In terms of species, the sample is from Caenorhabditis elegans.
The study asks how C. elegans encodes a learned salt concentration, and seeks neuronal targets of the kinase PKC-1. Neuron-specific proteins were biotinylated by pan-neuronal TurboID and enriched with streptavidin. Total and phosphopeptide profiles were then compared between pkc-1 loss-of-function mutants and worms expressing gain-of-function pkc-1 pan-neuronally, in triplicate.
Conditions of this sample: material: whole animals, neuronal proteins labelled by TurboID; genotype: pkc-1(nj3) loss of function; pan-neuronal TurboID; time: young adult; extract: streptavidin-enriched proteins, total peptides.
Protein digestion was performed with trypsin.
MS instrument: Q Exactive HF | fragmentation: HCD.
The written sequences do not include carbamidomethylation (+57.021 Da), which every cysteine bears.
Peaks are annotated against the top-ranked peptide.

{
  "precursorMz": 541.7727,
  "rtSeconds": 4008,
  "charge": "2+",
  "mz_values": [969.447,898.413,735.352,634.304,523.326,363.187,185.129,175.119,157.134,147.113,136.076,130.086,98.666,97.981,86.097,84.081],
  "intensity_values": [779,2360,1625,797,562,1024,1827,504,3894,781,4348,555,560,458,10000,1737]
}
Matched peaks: 147.113: y1 +K | 363.187: y3 +TD | 634.304: y6 +GDV | 735.352: y7 +T | 898.413: y8 +Y | 969.447: y9 +A | 185.129: b2 +IA | 130.086: y1-NH3 | 157.134: a2 | 84.081: imm K-NH3 | 86.097: imm L/I | 136.076: imm Y
Assignment: IAYTGDVTDK
Confidence: 99%
Chemical formula: C47H75N11O18
Monoisotopic mass: 1081.5292 Da
Bond coverage: 6 of 9
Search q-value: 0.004
Source protein: Pyruvate carboxylase 1 (pyc-1, O17732)
Location: 700-709
Organism: Caenorhabditis elegans
Order not shown by the fragments: G5-V7, T8-D9